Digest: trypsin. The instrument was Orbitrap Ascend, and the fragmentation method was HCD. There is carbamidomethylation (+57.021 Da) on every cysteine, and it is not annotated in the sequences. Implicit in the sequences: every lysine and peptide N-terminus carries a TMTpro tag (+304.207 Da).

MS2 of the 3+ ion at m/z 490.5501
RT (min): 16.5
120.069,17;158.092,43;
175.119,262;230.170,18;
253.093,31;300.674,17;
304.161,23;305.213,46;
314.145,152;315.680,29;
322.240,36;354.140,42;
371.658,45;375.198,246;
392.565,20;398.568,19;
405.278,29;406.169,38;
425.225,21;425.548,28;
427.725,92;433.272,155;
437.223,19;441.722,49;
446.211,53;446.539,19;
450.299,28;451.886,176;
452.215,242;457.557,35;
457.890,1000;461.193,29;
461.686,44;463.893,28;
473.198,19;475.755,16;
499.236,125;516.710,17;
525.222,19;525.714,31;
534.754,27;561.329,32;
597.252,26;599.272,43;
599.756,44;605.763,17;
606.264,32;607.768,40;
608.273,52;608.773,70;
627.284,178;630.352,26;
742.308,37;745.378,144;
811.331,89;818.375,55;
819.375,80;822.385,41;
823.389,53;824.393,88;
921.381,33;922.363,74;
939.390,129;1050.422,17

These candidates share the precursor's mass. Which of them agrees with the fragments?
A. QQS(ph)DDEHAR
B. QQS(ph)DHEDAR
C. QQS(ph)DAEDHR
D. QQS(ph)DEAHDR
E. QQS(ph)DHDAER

Answer: E
Count of matched b and y ions: 7 for A, 7 for B, 7 for C, 7 for D and 9 for E.

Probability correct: 99%
Fragment matches: 175.119 is y1, 304.161 is y2, 375.198 is y3, 627.284 is y5, 314.145 is y5 2+, 742.308 is y6, 371.658 is y6 2+, 433.272 is b1, 561.329 is b2, 158.092 is y1-NH3, 473.198 is y4-NH3, 811.331 is y7-H3PO4, 406.169 is y7-H3PO4 2+, 939.390 is y8-H3PO4, 630.352 is b3-H3PO4, 745.378 is b4-H3PO4, 441.722 is b5-H3PO4 2+, 499.236 is b6-H3PO4 2+, 534.754 is b7-H3PO4 2+, 599.272 is b8-H3PO4 2+, 405.278 is a1, 457.890 is p-H3PO4 3+, 253.093 is int DH, 305.213 is intact tag